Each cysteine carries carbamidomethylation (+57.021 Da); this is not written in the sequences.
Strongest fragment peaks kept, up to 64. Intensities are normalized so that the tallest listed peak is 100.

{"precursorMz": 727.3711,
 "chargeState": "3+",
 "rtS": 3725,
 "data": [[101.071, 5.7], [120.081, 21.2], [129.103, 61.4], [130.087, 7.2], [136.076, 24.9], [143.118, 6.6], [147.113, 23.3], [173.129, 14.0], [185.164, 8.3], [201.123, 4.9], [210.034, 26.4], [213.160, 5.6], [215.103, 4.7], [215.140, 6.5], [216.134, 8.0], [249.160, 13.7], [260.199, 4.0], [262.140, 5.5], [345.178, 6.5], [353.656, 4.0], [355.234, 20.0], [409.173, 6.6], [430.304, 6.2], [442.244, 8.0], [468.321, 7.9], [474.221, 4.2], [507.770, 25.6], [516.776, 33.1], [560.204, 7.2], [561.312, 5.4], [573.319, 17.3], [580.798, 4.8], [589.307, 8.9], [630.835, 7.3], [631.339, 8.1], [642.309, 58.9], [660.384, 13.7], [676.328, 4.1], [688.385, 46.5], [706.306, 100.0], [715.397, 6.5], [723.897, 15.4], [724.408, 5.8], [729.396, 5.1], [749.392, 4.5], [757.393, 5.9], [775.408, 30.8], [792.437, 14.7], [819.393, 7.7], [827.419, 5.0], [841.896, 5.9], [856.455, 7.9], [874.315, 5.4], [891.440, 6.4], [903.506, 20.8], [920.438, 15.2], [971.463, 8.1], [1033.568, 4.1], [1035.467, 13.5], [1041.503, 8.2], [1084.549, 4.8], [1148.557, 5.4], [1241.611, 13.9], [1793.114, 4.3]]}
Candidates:
* AVRDFVSKELDTLPAEM[+15.9949]DK: 99%
Monoisotopic mass: 2179.0831 Da
Matched intensity: 70%
Bonds covered: 13 of 18
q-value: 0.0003
Protein match: Acyl-CoA dehydrogenase, short-chain specific (acdB, Q188I5)
Residues: 13-31
Observed mass: 2179.091 Da
Residues the ladder does not order: A1-D4, P14-E16
Marked peaks:
- 120.081: imm(F)
- 129.103: y1-H2O
- 130.087: y1-NH3
- 143.118: a2
- 147.113: y1
- 215.140: int. TL
- 216.134: int. SK
- 262.140: y2
- 345.178: y3-CH4SO
- 353.656: y6^2
- 409.173: y3
- 442.244: b4
- 474.221: y4-CH4SO
- 507.770: b9-H2O^2
- 516.776: b9^2
- 560.204: int. PAEM[+15.9949]D
- 561.312: a5
- 573.319: b10^2
- 589.307: b5
- 630.835: b11^2
- 631.339: b11^2 isotope
- 642.309: y6-CH4SO
- 660.384: a6
- 688.385: b6
- 706.306: y6
- 729.396: b13-NH3^2
- 757.393: b7-H2O
- 775.408: b7
- 819.393: y7
- 903.506: b8
- 920.438: y8
- 971.463: y9-CH4SO
- 1035.467: y9
- 1084.549: y10-CH4SO
- 1148.557: y10

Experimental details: Material from Clostridioides difficile 630 was analysed. Recorded for this sample: strain: 630; material: spores; extract: total spore proteins, urea 8 M. The sample was digested using trypsin. Instrument: Q Exactive HF (fragmentation by HCD).